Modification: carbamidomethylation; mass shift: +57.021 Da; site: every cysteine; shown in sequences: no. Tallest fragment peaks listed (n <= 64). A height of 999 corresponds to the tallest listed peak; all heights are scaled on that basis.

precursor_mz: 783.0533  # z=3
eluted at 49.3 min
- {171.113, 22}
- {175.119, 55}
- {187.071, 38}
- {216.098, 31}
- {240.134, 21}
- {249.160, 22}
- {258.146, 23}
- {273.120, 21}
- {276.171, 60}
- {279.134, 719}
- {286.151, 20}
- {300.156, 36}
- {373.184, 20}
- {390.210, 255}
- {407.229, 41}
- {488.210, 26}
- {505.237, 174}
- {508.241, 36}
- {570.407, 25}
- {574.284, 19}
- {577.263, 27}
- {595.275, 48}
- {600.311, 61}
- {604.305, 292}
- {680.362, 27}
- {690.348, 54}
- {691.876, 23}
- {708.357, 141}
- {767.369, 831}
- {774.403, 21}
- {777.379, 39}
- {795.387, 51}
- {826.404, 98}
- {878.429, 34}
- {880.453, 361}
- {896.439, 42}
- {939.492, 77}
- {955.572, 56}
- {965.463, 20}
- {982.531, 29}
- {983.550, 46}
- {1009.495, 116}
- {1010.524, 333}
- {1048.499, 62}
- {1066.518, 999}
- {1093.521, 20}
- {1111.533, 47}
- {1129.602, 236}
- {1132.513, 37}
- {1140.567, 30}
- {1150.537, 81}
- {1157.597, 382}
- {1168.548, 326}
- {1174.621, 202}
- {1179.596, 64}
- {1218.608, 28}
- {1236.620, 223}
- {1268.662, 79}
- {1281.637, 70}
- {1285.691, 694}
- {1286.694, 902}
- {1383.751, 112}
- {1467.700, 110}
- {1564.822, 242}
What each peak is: internal GI at 171.113, y1 at 175.119, internal GE at 187.071, internal SQ at 216.098, b2-H2O at 240.134, b2 at 258.146, internal SQG at 273.120, y2-NH3 at 286.151, internal IGE at 300.156, y3-NH3 at 373.184, y3 at 390.210, y4-NH3 at 488.210, y4 at 505.237, b4 at 508.241, b5-H2O at 577.263, b5 at 595.275, y5 at 604.305, a6 at 680.362, b6-H2O at 690.348, b6 at 708.357, y6 at 767.369, parent-NH3+++ at 777.379, b7 at 795.387, b8-H2O at 878.429, y7 at 880.453, b8 at 896.439, b9-H2O at 965.463, y8 at 1009.495, y9-H2O at 1048.499, y9 at 1066.518, b10-H2O at 1093.521, b10 at 1111.533, b11-H2O at 1150.537, b11 at 1168.548, y10 at 1179.596, y11-H2O at 1218.608, y11 at 1236.620, b12 at 1281.637, b14 at 1467.700
Possible sequences:
- KESYSISTSQGIGEIYVDSQR: confident, 99%
Chemical formula: C100H159N27O38 | Calculated mass: 2346.1339 Da | Matched intensity: 52% | Bonds covered: 16 of 20 | Neutral mass: 2346.138 Da

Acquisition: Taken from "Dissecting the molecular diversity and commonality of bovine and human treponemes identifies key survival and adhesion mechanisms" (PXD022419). The proteins had been digested by trypsin. Data acquired on Q Exactive.